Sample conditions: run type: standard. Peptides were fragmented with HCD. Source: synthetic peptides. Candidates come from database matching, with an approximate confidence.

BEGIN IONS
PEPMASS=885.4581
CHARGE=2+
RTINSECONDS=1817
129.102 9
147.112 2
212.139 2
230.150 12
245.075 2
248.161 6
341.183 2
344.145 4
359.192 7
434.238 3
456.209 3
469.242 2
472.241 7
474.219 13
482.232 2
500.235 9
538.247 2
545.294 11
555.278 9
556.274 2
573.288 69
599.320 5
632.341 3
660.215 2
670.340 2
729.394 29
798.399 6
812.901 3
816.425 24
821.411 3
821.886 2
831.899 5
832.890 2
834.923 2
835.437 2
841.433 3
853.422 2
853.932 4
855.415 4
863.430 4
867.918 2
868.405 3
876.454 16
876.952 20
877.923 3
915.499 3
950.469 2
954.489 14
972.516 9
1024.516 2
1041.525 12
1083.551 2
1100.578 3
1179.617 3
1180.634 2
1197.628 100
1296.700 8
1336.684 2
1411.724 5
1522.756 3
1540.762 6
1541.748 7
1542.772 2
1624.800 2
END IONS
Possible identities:
  TKEDVPQGVSPPTWTK: 99%
Mods: none | Matched intensity: 86% | Backbone bonds with an ion: 13 of 15
Interpreted peaks: y1-18 129.102; y1 147.112; b2-18 212.139; b2 230.150; ED internal 245.075; y2 248.161; b3-18 341.183; EDV internal 344.145; b3 359.192; y3 434.238; b4-18 456.209; PQGVS internal 469.242; KEDV internal 472.241; b4 474.219; a5 545.294; b5-18 555.278; b5 573.288; y11(2+) 599.320; y5 632.341; b6 670.340; y6 729.394; b7 798.399; y7 816.425; b8 855.415; precursor-18(2+) 876.454; precursor-17(2+) 876.952; y8 915.499; b9 954.489; y9 972.516; b10 1041.525; y10-17 1083.551; y10 1100.578; y11-18 1179.617; y11 1197.628; y12 1296.700; b13 1336.684; y13 1411.724; b14 1522.756; y14 1540.762